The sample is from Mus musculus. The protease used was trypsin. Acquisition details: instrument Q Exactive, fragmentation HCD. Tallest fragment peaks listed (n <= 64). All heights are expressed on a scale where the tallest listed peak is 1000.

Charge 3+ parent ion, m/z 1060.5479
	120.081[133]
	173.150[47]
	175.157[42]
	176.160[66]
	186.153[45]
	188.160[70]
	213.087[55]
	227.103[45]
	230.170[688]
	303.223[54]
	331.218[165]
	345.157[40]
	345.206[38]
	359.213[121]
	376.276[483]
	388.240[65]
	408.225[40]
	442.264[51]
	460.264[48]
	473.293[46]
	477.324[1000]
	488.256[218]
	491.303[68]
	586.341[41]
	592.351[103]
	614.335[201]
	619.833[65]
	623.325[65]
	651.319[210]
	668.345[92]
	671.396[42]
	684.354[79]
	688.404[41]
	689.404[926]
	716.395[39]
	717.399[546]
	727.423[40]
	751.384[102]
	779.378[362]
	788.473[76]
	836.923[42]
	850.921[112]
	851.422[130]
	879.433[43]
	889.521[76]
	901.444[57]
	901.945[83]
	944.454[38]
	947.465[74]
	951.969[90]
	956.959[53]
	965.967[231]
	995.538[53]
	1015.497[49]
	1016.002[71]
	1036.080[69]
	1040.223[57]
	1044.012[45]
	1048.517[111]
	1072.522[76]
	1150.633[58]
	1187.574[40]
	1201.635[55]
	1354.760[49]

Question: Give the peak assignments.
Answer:
mz,ion
376.276,y1+ +K(tmt)
477.324,y2+ +T
592.351,y3+ +D
689.404,y4+ +P
345.206,y4++
788.473,y5+ +V
889.521,y6+ +T
1150.633,y9+ +GGF
331.218,b1+ +(tmt)-T
388.240,b2+ +G
614.335,b4+ +PE
727.423,b5+ +I
442.264,b6++ +R
619.833,b9++ +EPE
684.354,b10++ +E
850.921,b13++ +FGE
901.444,b14++ +T
965.967,b15++ +E
1015.497,b16++ +V
1044.012,b17++ +G
1072.522,b18++ +G
671.396,y4-H2O+
995.538,b7-NH3+
956.959,b15-H2O++
1187.574,b20-H2O++
303.223,a1+
586.341,a4+
213.087,internal PD
227.103,internal PE
120.081,imm. F
230.170,whole tag
851.422,b13++ iso1
901.945,b14++ iso1
1016.002,b16++ iso1

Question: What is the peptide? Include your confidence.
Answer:
1. (tmt)-TGPEIREPEEFGETEVGGFTVPDTK(tmt) - 99%

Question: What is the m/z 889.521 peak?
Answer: The peak at m/z 889.521 is the ion y6+, which here means the last 6 residues (TVPDTK), charge 1+.

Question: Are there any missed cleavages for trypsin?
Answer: 1 altogether: after R6.

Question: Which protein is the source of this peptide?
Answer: EH domain-binding protein 1-like protein 1 (Ehbp1l1, Q99MS7), residues 637 to 661.